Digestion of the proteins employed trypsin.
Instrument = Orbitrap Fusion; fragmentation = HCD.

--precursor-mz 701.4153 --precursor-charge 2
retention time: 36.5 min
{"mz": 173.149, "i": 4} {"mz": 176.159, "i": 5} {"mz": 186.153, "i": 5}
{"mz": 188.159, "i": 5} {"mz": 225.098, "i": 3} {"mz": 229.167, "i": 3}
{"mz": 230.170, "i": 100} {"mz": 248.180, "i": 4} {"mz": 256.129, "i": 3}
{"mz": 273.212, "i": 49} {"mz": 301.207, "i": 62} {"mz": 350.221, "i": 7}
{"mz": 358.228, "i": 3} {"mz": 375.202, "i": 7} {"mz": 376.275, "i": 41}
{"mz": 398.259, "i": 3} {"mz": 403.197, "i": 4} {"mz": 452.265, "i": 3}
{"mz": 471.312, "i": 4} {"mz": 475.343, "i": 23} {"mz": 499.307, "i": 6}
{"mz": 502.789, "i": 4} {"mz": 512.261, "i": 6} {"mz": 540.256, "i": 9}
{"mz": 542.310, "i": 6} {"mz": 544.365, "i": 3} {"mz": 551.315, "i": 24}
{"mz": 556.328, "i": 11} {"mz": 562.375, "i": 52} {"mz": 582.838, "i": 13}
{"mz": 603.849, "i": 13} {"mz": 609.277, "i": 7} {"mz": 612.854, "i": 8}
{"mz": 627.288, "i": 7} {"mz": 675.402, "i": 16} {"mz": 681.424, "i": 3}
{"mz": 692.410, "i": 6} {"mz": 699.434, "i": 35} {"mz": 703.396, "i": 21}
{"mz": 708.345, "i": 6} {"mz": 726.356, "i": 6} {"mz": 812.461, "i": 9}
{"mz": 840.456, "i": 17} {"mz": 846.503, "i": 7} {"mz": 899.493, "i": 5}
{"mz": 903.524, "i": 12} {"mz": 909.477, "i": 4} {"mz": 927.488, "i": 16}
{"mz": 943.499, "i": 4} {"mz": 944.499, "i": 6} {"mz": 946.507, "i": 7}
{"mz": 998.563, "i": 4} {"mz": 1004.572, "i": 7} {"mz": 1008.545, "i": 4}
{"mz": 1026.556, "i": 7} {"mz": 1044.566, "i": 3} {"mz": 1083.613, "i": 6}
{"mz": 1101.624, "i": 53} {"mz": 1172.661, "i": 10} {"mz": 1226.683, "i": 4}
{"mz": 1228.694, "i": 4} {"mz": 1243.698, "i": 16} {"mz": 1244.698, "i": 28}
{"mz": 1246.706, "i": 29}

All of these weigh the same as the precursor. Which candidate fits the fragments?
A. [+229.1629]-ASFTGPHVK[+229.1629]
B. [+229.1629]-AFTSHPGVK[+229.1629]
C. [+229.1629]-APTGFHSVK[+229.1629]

Final answer: C, [+229.1629]-APTGFHSVK[+229.1629].

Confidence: 0.99
Peak annotations:
- 225.098: int. HS
- 230.170: intact tag
- 256.129: int. PTG
- 273.212: a1+
- 301.207: b1+
- 350.221: y4++
- 376.275: y1+
- 398.259: b2+
- 403.197: int. PTGF
- 452.265: y6++
- 471.312: a3+
- 475.343: y2+
- 499.307: b3+
- 502.789: y7++
- 540.256: int. PTGFH
- 542.310: y8-H2O++
- 544.365: y3-H2O+
- 551.315: y8++
- 556.328: b4+
- 562.375: y3+
- 627.288: int. PTGFHS
- 675.402: a5+
- 681.424: y4-H2O+
- 692.410: precursor-H2O++
- 699.434: y4+
- 703.396: b5+
- 812.461: a6+
- 840.456: b6+
- 846.503: y5+
- 899.493: a7+
- 903.524: y6+
- 909.477: b7-H2O+
- 927.488: b7+
- 998.563: a8+
- 1004.572: y7+
- 1008.545: b8-H2O+
- 1026.556: b8+
- 1083.613: y8-H2O+
- 1101.624: y8+